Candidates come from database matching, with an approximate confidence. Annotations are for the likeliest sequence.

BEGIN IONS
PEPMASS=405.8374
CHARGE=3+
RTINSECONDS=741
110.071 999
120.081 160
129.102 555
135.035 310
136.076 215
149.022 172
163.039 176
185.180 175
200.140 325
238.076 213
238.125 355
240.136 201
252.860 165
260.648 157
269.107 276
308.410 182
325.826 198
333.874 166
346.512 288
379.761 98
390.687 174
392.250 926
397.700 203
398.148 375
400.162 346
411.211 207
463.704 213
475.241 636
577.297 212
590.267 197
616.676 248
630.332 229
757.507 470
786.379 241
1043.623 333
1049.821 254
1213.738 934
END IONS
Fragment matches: 475.241 = y(3), 238.125 = y(3)^2+, 590.267 = y(4), 269.107 = b(2), 398.148 = b(3), 400.162 = precursor-17^3+, 110.071 = immonium H, 136.076 = immonium Y
Possible identities:
* HMENGGDHRY	90%
Elemental formula: C49H70N18O17S; Precursor mass error: +1.4 ppm; Share of listed intensity explained: 29%; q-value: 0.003; Measured neutral mass: 1214.490 Da

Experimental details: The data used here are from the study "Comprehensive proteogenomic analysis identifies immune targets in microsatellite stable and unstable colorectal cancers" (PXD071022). Organism: Homo sapiens. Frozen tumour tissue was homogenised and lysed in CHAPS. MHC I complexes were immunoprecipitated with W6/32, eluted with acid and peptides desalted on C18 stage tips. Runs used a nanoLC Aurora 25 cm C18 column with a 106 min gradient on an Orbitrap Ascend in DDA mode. Conditions of this sample: material: primary tumor tissue (colon); clinical group: colorectal signet ring cell carcinoma; extract: HLA class I peptides (W6/32 immunoprecipitation). No enzymatic digestion preceded the measurement of these peptides. The instrument in this experiment was Orbitrap Ascend.